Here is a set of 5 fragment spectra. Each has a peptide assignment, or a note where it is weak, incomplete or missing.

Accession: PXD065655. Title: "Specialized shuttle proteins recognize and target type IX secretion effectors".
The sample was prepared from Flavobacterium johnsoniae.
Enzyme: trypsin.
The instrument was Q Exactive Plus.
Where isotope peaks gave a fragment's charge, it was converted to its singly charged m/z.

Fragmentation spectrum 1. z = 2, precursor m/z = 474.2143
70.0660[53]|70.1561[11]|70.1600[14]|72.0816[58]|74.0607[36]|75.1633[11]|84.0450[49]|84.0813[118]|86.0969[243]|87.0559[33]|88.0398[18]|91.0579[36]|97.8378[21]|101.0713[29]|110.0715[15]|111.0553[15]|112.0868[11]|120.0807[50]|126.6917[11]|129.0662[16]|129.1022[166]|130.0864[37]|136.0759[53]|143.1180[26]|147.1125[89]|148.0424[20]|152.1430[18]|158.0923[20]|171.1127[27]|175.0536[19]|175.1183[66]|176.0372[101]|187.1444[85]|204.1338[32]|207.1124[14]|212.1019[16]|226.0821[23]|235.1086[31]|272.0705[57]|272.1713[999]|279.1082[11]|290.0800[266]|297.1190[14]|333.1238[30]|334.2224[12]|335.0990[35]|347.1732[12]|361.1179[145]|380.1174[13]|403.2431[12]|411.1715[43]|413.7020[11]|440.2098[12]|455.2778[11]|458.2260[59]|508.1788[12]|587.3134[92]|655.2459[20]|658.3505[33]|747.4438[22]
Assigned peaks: 175.1183 (y1), 272.1713 (y2), 587.3134 (y5), 658.3505 (y6), 176.0372 (b1), 290.0800 (b2), 361.1179 (b3), 158.0923 (y1-NH3), 226.0821 (b2-CH4SO), 272.0705 (b2-H2O), 297.1190 (b3-CH4SO), 148.0424 (a1), 333.1238 (a3), 70.0660 (imm P), 86.0969 (imm L/I), 87.0559 (imm N), 88.0398 (imm D), 112.0868 (imm R-NH3)
Putative peptide: (+27.99)-M(+15.99)NALSDPR
Assignment confidence: probable
Close rivals: none in contention
Calculated mass: 946.4178 Da | Precursor mass error: -4.0 ppm | Intensity explained: 62% | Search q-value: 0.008 | Observed mass: 946.414 Da

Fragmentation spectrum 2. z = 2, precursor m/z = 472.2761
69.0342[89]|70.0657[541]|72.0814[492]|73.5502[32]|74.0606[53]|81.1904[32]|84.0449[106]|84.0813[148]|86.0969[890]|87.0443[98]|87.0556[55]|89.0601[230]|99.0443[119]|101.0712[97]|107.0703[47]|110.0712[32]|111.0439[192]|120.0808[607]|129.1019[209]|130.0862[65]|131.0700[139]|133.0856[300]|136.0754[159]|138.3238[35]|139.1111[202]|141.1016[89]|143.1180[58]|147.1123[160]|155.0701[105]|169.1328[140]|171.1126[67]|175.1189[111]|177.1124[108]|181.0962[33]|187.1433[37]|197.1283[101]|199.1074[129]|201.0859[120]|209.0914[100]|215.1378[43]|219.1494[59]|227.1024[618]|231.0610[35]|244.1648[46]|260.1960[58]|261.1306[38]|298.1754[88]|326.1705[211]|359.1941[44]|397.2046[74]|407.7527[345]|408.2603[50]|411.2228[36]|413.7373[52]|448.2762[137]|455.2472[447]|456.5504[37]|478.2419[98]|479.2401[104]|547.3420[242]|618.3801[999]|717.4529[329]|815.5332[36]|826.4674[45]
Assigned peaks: 147.1123 (y1), 260.1960 (y2), 448.2762 (y4), 547.3420 (y5), 618.3801 (y6), 717.4529 (y7), 407.7527 (y8 2+), 227.1024 (b2), 326.1705 (b3), 397.2046 (b4), 129.1019 (y1-H2O), 130.0862 (y1-NH3), 209.0914 (b2-H2O), 199.1074 (a2), 298.1754 (a3), 143.1180 (internal-VA-CO), 169.1328 (internal-PV-CO), 171.1126 (internal-VA), 187.1433 (internal-TI-CO), 197.1283 (internal-PV), 215.1378 (internal-TI), 359.1941 (internal-AVST), 70.0657 (imm P), 72.0814 (imm V), 74.0606 (imm T), 84.0813 (imm K-NH3), 86.0969 (imm L/I)
Putative peptide: (+27.99)-TPVAVSTIK
Assignment confidence: probable
Close rivals: none in contention
Calculated mass: 942.5386 Da | Precursor mass error: -1.0 ppm | Intensity explained: 60% | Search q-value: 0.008 | Observed mass: 942.538 Da

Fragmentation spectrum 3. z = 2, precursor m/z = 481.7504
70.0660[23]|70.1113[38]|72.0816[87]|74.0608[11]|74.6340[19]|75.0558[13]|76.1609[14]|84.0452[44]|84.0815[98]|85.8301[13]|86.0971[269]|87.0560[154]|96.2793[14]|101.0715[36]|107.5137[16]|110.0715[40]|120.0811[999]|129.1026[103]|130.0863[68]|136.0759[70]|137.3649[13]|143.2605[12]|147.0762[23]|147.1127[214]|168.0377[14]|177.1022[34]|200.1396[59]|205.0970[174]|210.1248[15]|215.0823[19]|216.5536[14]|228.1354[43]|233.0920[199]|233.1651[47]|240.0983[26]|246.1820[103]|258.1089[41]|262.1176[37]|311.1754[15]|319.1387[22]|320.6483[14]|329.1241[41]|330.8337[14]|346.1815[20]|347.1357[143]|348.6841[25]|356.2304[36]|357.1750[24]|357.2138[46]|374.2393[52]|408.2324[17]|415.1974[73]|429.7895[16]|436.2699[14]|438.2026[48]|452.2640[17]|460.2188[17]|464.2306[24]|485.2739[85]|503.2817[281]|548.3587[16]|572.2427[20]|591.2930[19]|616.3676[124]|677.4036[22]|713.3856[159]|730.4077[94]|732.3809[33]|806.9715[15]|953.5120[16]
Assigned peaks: 147.1127 (y1), 246.1820 (y2), 374.2393 (y3), 503.2817 (y4), 616.3676 (y5), 730.4077 (y6), 233.0920 (b2), 347.1357 (b3), 460.2188 (b4), 129.1026 (y1-H2O), 130.0863 (y1-NH3), 356.2304 (y3-H2O), 357.2138 (y3-NH3), 485.2739 (y4-H2O), 713.3856 (y6-NH3), 215.0823 (b2-H2O), 329.1241 (b3-H2O), 205.0970 (a2), 319.1387 (a3), 200.1396 (internal-NI-CO), 228.1354 (internal-NI), 240.0983 (internal-EQ-H2O), 258.1089 (internal-EQ), 262.1176 (internal-FN), 357.1750 (internal-NIE), 72.0816 (imm V), 84.0452 (imm E-H2O), 84.0815 (imm K-NH3), 86.0971 (imm L/I), 87.0560 (imm N), 101.0715 (imm Q), 120.0811 (imm F)
Putative peptide: (+27.99)-GFNIEQVK
Assignment confidence: probable
Close rivals: none in contention
Calculated mass: 961.4869 Da | Precursor mass error: -0.7 ppm | Intensity explained: 82% | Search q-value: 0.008 | Observed mass: 961.486 Da

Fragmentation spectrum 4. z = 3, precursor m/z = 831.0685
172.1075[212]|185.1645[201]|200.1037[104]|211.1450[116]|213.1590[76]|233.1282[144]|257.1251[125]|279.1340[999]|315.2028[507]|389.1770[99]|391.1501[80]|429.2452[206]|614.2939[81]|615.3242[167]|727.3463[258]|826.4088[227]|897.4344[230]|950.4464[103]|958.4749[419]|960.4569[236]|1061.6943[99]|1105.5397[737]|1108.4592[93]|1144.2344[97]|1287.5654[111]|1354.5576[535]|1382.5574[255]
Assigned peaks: 315.2028 (y3), 429.2452 (y4), 615.3242 (y5), 958.4749 (y8), 1105.5397 (y9), 200.1037 (b2), 257.1251 (b3), 727.3463 (b8), 826.4088 (b9), 897.4344 (b10), 1287.5654 (b14), 172.1075 (a2)
Putative peptide: (+57.02)-AAGLGDQGVATSSDVFSQQWNPAK
Assignment confidence: outside chance
Close rivals: none in contention
Observed mass: 2490.184 Da

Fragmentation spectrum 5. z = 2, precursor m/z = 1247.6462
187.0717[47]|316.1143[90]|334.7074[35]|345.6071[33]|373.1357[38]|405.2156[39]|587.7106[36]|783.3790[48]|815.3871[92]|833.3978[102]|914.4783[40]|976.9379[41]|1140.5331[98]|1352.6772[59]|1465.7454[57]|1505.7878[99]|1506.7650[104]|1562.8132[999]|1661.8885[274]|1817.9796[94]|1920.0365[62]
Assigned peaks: 783.3790 (y7), 1140.5331 (y10), 1352.6772 (y12), 1465.7454 (y13), 1562.8132 (y14), 1661.8885 (y15), 1817.9796 (y17), 187.0717 (b2), 316.1143 (b3), 833.3978 (b8), 815.3871 (b8-H2O), 914.4783 (b9-H2O), 405.2156 (internal-FTGV)
Putative peptide: GEELFTGVVPILVELDGDVNGH(+57.02)K
Assignment confidence: outside chance
Close rivals: GEELFTGVVPILVELDGD(+57.02)VNGHK (outside chance)
Observed mass: 2493.278 Da